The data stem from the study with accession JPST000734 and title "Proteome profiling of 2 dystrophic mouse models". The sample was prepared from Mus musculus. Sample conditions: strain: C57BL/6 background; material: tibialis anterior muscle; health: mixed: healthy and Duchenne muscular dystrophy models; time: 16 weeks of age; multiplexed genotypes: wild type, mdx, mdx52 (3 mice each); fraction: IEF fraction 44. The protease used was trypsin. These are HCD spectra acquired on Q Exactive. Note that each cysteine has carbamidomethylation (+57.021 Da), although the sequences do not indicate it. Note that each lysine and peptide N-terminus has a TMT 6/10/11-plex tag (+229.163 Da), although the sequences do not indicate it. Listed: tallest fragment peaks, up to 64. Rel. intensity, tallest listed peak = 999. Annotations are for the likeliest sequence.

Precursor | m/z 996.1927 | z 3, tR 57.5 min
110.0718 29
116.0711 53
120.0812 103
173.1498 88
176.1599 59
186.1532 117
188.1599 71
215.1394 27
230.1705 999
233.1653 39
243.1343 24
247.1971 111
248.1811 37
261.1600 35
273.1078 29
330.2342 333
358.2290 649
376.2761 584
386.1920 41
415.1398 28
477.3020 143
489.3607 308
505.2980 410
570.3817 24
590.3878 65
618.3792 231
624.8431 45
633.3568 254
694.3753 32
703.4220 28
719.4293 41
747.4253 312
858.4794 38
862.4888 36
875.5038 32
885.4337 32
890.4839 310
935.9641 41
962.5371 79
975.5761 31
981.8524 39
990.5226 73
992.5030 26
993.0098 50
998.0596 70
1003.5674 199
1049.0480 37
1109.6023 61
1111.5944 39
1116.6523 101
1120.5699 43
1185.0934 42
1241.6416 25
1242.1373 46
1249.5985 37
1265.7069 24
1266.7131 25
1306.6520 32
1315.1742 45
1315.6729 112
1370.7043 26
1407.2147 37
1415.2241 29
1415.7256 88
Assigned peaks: 376.2761: y1 +K, 489.3607: y2 +I, 875.5038: y5 +QEE, 962.5371: y6 +S, 1109.6023: y7 +F, 1265.7069: y8 +R, 633.3568: y8^2, 885.4337: y12^2, 935.9641: y13^2 +T, 992.5030: y14^2 +L, 1049.0480: y15^2 +L, 1241.6416: y18^2 +LEE[Methyl], 1315.1742: y19^2 +F, 358.2290: b1 +Q, 505.2980: b2 +F, 618.3792: b3 +L, 747.4253: b4 +E, 890.4839: b5 +E[Methyl], 1003.5674: b6 +L, 1116.6523: b7 +L, 1120.5699: b16^2, 1185.0934: b17^2 +E, 1249.5985: b18^2 +E, 858.4794: y5-NH3, 624.8431: y8-NH3^2, 1306.6520: y19-NH3^2, 330.2342: a1, 477.3020: a2, 590.3878: a3, 719.4293: a4, 862.4888: a5, 975.5761: a6, 990.5226: p-NH3^3, 215.1394: LT internal, 233.1653: FL-CO internal, 243.1343: LE internal, 261.1600: FL internal, 273.1078: EE[Methyl] internal, 386.1920: LEE[Methyl] internal, 120.0812: imm(F), 230.1705: whole tag, 993.0098: y14^2 M+1, 1242.1373: y18^2 M+1, 1266.7131: y8 M+1, 1315.6729: y19^2 M+1
Candidates, best first:
1. QFLEE[Methyl]LLTTQCDRFSQEEIK [90%]
Chemical formula: C126[13C]8H214N30[15N]2O42S | Bonds covered: 16 of 19 | Observed mass: 2985.556 Da | Order not shown by the fragments: T9-D12